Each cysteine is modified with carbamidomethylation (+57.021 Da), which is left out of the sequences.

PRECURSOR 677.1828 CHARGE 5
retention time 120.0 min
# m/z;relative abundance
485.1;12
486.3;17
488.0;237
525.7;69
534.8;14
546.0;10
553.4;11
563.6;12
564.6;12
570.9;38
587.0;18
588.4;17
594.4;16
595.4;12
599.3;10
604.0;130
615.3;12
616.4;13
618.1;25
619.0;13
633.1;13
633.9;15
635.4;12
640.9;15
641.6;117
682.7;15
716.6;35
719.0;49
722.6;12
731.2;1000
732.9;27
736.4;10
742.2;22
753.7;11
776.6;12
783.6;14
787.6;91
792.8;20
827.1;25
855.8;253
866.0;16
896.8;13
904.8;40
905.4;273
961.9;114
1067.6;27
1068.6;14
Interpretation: DRIVDALNAVKAAVSEGVLPGAGTSFVKASLRLG
Match probability: 90%
Other possibilities: nothing close
Calculated mass: 3380.8780 Da; Share of listed intensity explained: 73%; Bonds covered: 7 of 33; From protein: Heat shock protein 60, mitochondrial (hsp60, Q09864); Location: 426-459
Explained peaks: 570.9 [b17+++] | 604.0 [b18+++] | 641.6 [b19+++] | 716.6 [b22+++] | 719.0 [b14++] | 731.2 [y15++] | 787.6 [y16++] | 827.1 [b16++] | 855.8 [b17++] | 905.4 [b18++] | 961.9 [b19++] | 1067.6 [b10] | 1068.6 [b10 iso1]

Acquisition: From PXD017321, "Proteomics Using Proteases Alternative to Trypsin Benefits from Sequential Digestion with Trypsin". Sample from Schizosaccharomyces pombe OY26. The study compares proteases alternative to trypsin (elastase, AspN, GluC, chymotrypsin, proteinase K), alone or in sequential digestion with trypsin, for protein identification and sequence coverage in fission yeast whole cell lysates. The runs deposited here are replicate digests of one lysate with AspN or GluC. Sample conditions: strain: oy26; material: whole cell lysate; extract: in-gel digest with AspN. The peptides come from proteins digested with Asp-N. Setup: LTQ Orbitrap Elite, CID. Fragment m/z values are accurate only to about 0.5.